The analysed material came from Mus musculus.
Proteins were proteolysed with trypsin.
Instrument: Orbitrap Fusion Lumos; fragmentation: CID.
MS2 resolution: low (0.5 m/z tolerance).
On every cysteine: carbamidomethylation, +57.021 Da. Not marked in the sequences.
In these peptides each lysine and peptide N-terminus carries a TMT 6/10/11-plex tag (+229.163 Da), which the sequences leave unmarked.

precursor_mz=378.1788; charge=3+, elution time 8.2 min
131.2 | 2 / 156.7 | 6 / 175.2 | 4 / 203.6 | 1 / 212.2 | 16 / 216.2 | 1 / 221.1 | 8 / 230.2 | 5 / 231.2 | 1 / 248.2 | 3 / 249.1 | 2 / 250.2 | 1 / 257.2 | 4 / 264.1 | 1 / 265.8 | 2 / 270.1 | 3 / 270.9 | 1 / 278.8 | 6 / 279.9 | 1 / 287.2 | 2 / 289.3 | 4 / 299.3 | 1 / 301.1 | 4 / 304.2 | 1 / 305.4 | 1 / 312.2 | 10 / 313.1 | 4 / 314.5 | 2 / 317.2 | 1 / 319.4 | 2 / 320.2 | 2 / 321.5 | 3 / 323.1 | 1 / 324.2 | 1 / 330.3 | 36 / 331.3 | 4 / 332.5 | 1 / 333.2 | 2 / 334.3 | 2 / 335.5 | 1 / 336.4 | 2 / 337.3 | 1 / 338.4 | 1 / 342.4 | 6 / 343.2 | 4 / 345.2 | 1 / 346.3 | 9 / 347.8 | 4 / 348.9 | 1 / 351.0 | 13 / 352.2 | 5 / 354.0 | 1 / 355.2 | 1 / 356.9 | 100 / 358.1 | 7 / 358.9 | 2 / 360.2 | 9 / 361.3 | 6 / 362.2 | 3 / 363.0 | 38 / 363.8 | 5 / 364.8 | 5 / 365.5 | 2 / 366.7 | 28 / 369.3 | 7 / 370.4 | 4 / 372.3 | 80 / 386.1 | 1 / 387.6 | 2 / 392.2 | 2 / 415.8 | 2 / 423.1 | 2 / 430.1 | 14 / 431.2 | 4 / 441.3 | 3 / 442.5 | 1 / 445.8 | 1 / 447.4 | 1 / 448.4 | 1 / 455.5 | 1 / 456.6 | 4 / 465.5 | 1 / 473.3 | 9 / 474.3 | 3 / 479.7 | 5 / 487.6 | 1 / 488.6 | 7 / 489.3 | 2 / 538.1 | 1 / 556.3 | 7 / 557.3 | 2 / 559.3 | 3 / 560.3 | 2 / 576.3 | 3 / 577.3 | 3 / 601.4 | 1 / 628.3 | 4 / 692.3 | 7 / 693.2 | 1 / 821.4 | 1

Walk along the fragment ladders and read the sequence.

Since the precursor at m/z 378.1788 has charge 3+, its neutral mass is 1131.515 Da.

The y-ion series, read from the C-terminus, with a start of 19.018 (water plus a proton):
y1 175.2: +156.2 = R
y2 312.2: +137.0 = H
y3 441.3: +129.1 = E
y4 556.3: +115.0 = D
Remaining mass between the last y ion and MH+: 576.2 = a stretch that the mass alone does not identify

In the b series, reading runs from the N-terminus and begins at a proton (1.007):
b1 301.1: +300.1 = A with the terminal +229.16
b2 430.1: +129.0 = E
b4 692.3: +262.2 = a mass that would fit D + F, or D + M(+15.99), or M + M, or V + Y
What is left from the last b ion to MH+ less water: 422.2 = a stretch that the mass alone does not identify

Across the two ladders, b 430.1 to the complement of y 556.3: 147.1 = tentatively F, or M(+15.99)

These steps get as far as AE(147.1 Da)DEHR, leaving the gaps open.

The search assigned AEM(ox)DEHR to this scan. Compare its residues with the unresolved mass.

147.1 Da is M(ox), whose residues add up to 147.035.
The whole peptide comes to 1131.518 Da, against 1131.515 measured.

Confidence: very high
Fragment assignments: 175.2 (y1) | 221.1 (y3^2) | 301.1 (b1) | 312.2 (y2) | 372.3 (precursor-H2O^3) | 430.1 (b2) | 431.2 (b2+i) | 441.3 (y3) | 442.5 (y3+i) | 479.7 (b6^2) | 556.3 (y4) | 557.3 (y4+i) | 559.3 (b3-H2O) | 692.3 (b4) | 693.2 (b4+i)